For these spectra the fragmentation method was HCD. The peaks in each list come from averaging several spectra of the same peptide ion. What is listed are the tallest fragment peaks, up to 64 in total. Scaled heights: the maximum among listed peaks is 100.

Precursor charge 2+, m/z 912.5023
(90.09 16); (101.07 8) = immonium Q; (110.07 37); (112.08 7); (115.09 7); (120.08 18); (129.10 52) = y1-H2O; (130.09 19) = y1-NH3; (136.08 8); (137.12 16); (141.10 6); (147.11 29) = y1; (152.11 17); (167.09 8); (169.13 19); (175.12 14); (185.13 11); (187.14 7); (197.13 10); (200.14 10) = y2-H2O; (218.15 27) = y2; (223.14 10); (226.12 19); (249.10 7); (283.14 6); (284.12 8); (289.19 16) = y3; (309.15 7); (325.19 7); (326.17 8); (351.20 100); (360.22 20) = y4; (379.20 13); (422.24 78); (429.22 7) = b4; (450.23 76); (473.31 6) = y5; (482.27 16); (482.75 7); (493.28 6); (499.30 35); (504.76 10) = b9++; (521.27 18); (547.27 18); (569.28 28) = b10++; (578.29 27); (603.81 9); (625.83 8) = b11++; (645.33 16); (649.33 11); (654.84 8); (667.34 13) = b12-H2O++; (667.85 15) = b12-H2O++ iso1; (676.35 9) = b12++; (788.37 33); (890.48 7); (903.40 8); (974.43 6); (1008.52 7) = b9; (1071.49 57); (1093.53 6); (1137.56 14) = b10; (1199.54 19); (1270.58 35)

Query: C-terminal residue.
K, that is, lysine.

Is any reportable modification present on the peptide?
Yes, it bears crotonylation on K9.

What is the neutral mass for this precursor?
1822.990 Da; that is (m/z − 1.00728) times 2.

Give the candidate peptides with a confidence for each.
TGRNPQTGK[Crotonyl]EITIAAAK
How sure: very strong, 99%
Lower-ranked matches: none close

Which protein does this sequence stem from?
DNA-binding protein HU-beta (hupB, P0ACF4), residues 59 to 75.

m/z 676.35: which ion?
The ion observed at m/z 676.35 is b12++. It represents the first 12 residues (TGRNPQTGKEIT), charge 2+.

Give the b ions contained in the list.
b4, b9, b10, b11 and b12.

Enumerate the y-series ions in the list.
y1, y2, y3, y4 and y5.